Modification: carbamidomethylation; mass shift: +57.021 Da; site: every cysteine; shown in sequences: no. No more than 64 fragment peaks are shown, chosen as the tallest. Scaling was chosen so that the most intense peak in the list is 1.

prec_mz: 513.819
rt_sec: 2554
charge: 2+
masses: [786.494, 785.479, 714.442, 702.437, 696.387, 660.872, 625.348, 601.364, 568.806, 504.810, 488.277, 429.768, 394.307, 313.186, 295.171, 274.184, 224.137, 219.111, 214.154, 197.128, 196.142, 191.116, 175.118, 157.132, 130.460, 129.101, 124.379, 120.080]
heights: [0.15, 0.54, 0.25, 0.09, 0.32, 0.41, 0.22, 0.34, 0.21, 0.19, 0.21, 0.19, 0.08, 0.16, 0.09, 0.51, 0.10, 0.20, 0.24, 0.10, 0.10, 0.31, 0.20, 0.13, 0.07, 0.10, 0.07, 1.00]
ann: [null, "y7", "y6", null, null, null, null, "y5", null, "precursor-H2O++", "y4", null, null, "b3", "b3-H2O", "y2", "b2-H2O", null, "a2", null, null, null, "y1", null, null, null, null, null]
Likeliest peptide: QLALLVDVR
Assignment confidence: 0.99
Modifications: none; Molecular formula: C46H83N13O13; Monoisotopic mass: 1025.6233 Da; Explained intensity: 43%; Bond coverage: 6 of 8; Precursor neutral mass: 1025.623 Da

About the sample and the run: Digest: trypsin. Run on Orbitrap Exploris 480, fragmented with HCD.